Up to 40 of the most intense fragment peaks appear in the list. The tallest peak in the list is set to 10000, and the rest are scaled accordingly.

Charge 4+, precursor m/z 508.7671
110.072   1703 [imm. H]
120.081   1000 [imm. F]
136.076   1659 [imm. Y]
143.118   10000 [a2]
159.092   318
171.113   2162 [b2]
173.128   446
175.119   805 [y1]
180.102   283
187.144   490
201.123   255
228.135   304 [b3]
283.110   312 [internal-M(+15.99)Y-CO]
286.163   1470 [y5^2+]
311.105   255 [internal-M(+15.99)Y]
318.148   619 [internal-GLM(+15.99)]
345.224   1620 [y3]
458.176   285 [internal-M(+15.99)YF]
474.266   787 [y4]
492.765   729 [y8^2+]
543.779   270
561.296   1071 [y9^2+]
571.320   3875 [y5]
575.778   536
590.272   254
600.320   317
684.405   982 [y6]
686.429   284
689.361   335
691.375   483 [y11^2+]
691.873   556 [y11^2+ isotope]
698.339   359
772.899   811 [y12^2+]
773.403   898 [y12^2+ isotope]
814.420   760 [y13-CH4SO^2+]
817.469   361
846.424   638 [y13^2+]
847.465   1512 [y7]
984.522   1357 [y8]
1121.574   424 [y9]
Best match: GLGLM(+15.99)YFIHHYLPEGLR
Est. probability: 99%
Also possible: none close
Precursor mass error: -0.4 ppm | Measured neutral mass: 2031.039 Da | Residues the ladder does not order: G1-L2, F7-I8, G15-L16

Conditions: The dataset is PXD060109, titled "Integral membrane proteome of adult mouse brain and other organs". Species of origin: Mus musculus. Membrane preparations extracted with 100 mM Na2CO3 pH 11, pellets solubilized in ComplexioLyte91, short SDS-PAGE, in-gel tryptic digestion; nanoLC C18 reversed-phase, LTQ Orbitrap XL (also Q Exactive HF-X), label-free quantification. Experimental condition: genotype: wild type; material: kidney; extract: integral membrane fraction (carbonate-extracted); time: adult. The protease used was trypsin.